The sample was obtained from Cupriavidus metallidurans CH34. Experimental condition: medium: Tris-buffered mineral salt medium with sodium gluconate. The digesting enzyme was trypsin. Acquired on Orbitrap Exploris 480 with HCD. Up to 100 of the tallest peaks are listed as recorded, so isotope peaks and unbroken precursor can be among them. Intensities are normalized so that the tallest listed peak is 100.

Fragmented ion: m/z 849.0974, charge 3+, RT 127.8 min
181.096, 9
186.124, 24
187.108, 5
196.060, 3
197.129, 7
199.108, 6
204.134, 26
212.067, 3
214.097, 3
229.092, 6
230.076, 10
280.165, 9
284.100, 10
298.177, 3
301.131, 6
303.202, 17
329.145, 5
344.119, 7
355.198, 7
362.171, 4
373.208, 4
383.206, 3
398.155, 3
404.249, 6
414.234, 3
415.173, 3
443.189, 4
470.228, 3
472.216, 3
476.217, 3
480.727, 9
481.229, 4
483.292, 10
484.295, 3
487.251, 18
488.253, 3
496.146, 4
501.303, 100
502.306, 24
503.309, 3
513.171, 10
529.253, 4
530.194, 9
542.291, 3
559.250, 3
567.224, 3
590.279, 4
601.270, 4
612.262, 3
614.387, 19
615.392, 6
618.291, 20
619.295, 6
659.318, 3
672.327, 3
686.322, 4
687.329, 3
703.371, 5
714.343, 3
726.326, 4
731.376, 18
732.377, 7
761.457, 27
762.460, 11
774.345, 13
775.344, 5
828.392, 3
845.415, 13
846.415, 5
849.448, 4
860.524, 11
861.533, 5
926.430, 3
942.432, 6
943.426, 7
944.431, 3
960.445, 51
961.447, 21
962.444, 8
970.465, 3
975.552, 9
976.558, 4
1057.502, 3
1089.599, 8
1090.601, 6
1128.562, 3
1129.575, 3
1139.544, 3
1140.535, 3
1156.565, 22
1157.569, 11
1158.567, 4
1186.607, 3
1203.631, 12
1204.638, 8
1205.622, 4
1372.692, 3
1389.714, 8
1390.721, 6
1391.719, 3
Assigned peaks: y2 (204.134), y3 (303.202), y4 (404.249), y5 (501.303), y6 (614.387), y7 (761.457), y8 (860.524), y9 (975.552), y10 (1089.599), y11 (1203.631), y12 (1389.714), b2 (187.108), b4 (487.251), b5 (618.291), b6 (731.376), b7 (845.415), b8 (960.445), b8 2+ (480.727), b9 (1057.502), b9 2+ (529.253), b10 (1156.565), y2-H2O (186.124), y5-H2O (483.292), y11-NH3 (1186.607), y12-NH3 (1372.692), b3-NH3 (355.198), b4-NH3 (470.228), b5-NH3 (601.270), b6-NH3 (714.343), b7-NH3 (828.392), b8-H2O (942.432), b8-NH3 (943.426), b8-NH3 2+ (472.216), b10-NH3 (1139.544), int(PT-H2O) (181.096), int(PV) (197.129), int(PT) (199.108), int(NN) (229.092), int(ND) (230.076), int(PTV-H2O) (280.165), int(PTV) (298.177), int(WN) (301.131), int(NDV) (329.145), int(NND) (344.119), int(DVF) (362.171), int(PVW) (383.206), int(WNN) (415.173), int(NNDV) (443.189), int(NDVF) (476.217), b8 2+ M+1 (481.229), y5-H2O M+1 (484.295), b4 M+1 (488.253), y5 M+1 (502.306), y5 M+2 (503.309), y6 M+1 (615.392), b5 M+1 (619.295), b6 M+1 (732.377), y7 M+1 (762.460), b7 M+1 (846.415), y8 M+1 (861.533), b8-NH3 M+1 (944.431), b8 M+1 (961.447), b8 M+2 (962.444), y9 M+1 (976.558), y10 M+1 (1090.601), b10 M+1 (1157.569), b10 M+2 (1158.567), y11 M+1 (1204.638), y12 M+1 (1390.721), y12 M+2 (1391.719)
Candidates, best first:
* SVK[+57.0215]DMINDPVWNNDVFLPTVGK (prob. 65%)
* [+57.0215]-SVKDMINDPVWNNDVFLPTVGK (prob. 5%)
* something else (prob. 30%)
The site of the modification is ambiguous.